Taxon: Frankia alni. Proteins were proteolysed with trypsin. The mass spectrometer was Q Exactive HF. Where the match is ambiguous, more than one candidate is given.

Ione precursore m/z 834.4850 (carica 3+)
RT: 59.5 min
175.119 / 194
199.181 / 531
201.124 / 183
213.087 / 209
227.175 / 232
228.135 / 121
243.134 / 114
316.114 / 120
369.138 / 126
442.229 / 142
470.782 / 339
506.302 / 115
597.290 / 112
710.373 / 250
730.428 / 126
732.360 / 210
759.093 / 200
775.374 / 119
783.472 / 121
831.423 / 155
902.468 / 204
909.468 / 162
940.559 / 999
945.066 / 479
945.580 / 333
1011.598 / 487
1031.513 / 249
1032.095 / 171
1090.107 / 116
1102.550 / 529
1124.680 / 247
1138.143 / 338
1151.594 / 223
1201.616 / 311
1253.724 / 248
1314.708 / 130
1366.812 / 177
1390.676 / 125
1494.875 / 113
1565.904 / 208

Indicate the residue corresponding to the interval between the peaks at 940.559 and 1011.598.
Difference 71.039, in line with alanine (A) (residue mass 71.037).

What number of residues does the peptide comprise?
23 residues.

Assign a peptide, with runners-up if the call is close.
LLPDSSPLIAQLEIAPLQEAVKR
Reliability: confident, 99%

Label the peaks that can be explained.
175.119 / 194 y1
199.181 / 531 a2
201.124 / 183 ?
213.087 / 209 internal PD
227.175 / 232 b2
228.135 / 121 ?
243.134 / 114 internal LE
316.114 / 120 ?
369.138 / 126 ?
442.229 / 142 internal AQLE
470.782 / 339 y8 2+
506.302 / 115 y9 2+
597.290 / 112 internal PDSSPL
710.373 / 250 b7
730.428 / 126 y6
732.360 / 210 ?
759.093 / 200 y21 3+
775.374 / 119 ?
783.472 / 121 ?
831.423 / 155 ?
902.468 / 204 ?
909.468 / 162 ?
940.559 / 999 y8
945.066 / 479 y17 2+
945.580 / 333 ?
1011.598 / 487 y9
1031.513 / 249 ?
1032.095 / 171 y19 2+
1090.107 / 116 ?
1102.550 / 529 ?
1124.680 / 247 y10
1138.143 / 338 y21 2+
1151.594 / 223 ?
1201.616 / 311 ?
1253.724 / 248 y11
1314.708 / 130 ?
1366.812 / 177 y12
1390.676 / 125 ?
1494.875 / 113 y13
1565.904 / 208 y14